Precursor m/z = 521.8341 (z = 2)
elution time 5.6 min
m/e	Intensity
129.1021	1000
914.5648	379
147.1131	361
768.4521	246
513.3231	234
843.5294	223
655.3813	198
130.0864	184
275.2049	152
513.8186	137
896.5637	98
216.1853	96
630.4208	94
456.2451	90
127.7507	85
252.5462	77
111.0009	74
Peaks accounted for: 147.1131 (y1 +K), 275.2049 (y2 +K), 630.4208 (y5 +ELI), 843.5294 (y7 +NV), 914.5648 (y8 +A), 655.3813 (b6), 768.4521 (b7 +I), 896.5637 (b8 +K), 129.1021 (y1-H2O), 130.0864 (y1-NH3), 513.3231 (p-NH3++), 456.2451 (internal-NVEL)
Match: KANVELIKK - near certain
Calculated monoisotopic mass: 1041.6546 Da; Error: -0.9 ppm; Matched intensity: 87%; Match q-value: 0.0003; Source protein: Trimethylamine methyltransferase (CPZ25_014175, A0A2A5TIU4); Location: 394-402

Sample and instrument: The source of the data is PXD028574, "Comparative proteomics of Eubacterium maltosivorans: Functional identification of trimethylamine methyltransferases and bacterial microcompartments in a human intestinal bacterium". This one is from Eubacterium maltosivorans. Sample conditions: material: cells; medium: basal medium with 2.5 g/L peptone and 2.5 g/L yeast extract; treatment: carnitine; dose: 20 mM; time: late exponential phase. Digest: trypsin. The measurements used Orbitrap Exploris 480 as the mass spectrometer and HCD for fragmentation.